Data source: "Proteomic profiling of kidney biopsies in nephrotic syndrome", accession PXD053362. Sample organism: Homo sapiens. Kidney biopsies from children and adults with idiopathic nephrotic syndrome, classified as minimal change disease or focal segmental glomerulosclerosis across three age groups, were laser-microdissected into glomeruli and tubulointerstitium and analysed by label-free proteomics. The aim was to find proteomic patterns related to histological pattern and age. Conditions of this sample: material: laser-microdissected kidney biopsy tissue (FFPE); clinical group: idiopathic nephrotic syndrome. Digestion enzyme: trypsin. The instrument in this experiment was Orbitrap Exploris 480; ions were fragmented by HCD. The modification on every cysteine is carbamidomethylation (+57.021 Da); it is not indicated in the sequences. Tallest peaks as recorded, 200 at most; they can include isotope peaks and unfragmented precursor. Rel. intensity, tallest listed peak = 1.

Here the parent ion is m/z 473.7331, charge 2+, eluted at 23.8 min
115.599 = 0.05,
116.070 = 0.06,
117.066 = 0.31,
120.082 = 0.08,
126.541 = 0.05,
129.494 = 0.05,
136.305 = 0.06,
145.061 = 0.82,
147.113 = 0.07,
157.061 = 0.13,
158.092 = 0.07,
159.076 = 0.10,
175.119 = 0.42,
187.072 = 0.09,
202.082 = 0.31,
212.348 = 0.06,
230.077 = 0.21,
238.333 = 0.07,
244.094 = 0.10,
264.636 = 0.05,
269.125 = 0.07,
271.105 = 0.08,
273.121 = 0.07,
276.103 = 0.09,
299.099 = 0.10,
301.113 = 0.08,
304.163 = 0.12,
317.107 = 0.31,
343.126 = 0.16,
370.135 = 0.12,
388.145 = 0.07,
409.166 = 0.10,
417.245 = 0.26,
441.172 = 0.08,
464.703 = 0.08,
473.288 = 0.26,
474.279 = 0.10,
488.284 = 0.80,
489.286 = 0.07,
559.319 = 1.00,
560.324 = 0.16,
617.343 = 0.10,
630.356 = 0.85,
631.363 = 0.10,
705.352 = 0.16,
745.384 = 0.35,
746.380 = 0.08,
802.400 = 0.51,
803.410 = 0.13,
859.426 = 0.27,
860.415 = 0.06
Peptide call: SGGDAAALER
Posterior probability: 99%
Close rivals: none in contention
Modified residues: none | Molecular formula: C37H63N13O16 | Monoisotopic mass: 945.4516 Da | Precursor mass error: +0.1 ppm | Share of listed intensity explained: 78% | Cleavages seen: 9 of 9 | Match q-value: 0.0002 | Protein match: Laminin subunit beta-2 (LAMB2, P55268) | Residues: 731-740 | Organism: Homo sapiens | Precursor neutral mass: 945.452 Da | Cleavage: one end was not made by the enzyme
Identified fragments: y5 (559.319), y6 (630.356), b2 (145.061), y4 (488.284), y8 (802.400), y1 (175.119), y7 (745.384), b4 (317.107), b3 (202.082), a2 (117.066), y9 (859.426), y3 (417.245), internal GGD (230.077), y5 M+1 (560.324), y8 M+1 (803.410), b5-H2O (370.135), y2 (304.163), internal DA-CO (159.076), internal GDA (244.094), y6 M+1 (631.363), b4-H2O (299.099), internal DA (187.072), b6-H2O (441.172), internal GGDA (301.113), y1-NH3 (158.092), y4 M+1 (489.286), b5 (388.145)